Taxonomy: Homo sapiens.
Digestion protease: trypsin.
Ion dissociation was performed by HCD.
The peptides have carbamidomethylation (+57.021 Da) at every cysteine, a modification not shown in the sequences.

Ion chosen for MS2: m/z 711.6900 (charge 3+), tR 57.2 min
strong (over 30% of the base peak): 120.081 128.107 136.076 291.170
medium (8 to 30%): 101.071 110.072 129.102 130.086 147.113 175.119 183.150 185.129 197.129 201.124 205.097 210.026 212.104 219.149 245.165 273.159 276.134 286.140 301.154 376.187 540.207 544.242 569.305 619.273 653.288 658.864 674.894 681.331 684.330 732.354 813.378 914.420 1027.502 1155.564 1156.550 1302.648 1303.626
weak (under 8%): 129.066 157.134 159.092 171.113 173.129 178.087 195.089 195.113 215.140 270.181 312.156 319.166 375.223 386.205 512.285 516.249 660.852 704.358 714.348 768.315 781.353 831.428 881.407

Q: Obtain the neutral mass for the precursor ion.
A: M = (m/z − 1.00728) × 3 = 2132.048 Da.

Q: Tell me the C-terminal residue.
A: K (lysine).

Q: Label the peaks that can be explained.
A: y1 +K at 147.11, y3 +ID at 375.22, y4 +H at 512.29, y5 +G at 569.31, y6 +D at 684.33, y7 +E at 813.38, y8 +T at 914.42, y9 +L at 1027.50, y11 +GA at 1155.56, y12 +F at 1302.65, b2 +(+42.01)-LY at 319.17, b3 +G at 376.19, b6 +ADG at 619.27, b7 +L at 732.35, b8 +V at 831.43, y1-H2O at 129.10, y1-NH3 at 130.09, b2-H2O at 301.15, b5-H2O at 544.24, b7-H2O at 714.35, a1 at 128.11, a2 at 291.17, a7 at 704.36, int. GA-CO at 101.07, int. GA at 129.07, int. AL-CO at 157.13, int. GL at 171.11, int. AL at 185.13, int. GH at 195.09, int. LT-H2O at 197.13, int. FG at 205.10, int. LT at 215.14, int. GLV at 270.18, int. FGA at 276.13, int. DGL at 286.14, imm H at 110.07, imm F at 120.08, imm Y at 136.08

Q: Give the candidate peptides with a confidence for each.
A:
  (+42.01)-LYGADGLVFGALTEDGHIDK	near certain, 99%

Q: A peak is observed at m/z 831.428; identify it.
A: The signal at m/z 831.428 corresponds to b8, namely the first 8 residues (LYGADGLV), charge 1+.

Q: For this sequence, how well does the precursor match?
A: The calculated m/z is 711.6881, so the error is +2.6 ppm.

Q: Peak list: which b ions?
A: b2, b3, b6, b7 and b8.